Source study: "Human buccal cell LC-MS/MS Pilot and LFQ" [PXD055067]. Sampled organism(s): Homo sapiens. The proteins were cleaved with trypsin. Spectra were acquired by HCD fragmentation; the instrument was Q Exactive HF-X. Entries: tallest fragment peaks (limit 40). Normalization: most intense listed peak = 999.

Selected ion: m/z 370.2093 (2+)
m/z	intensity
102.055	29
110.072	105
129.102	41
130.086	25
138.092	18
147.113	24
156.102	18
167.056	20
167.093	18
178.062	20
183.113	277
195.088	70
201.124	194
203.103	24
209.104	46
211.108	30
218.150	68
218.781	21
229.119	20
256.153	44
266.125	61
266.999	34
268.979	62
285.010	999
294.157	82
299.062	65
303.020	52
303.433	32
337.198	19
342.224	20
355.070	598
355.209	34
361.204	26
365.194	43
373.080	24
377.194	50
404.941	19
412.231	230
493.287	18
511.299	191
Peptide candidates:
1. EVVGHAK (98%)
Calculated monoisotopic mass: 738.4024 Da
Precursor mass error: +2.2 ppm
Intensity explained: 34%
Cleavages seen: 5 of 6
Taxon: Homo sapiens
Observed mass: 738.404 Da
Peak assignments: y1 (147.113), y2 (218.150), y3 (355.209), y4 (412.231), y5 (511.299), y5(2+) (256.153), b2 (229.119), y1-H2O (129.102), y1-NH3 (130.086), y3-H2O (337.198), b2-H2O (211.108), a1 (102.055), a2 (201.124), precursor-H2O(2+) (361.204), internal-GHA (266.125), internal-VGH (294.157), internal-VGHA (365.194), immonium H (110.072)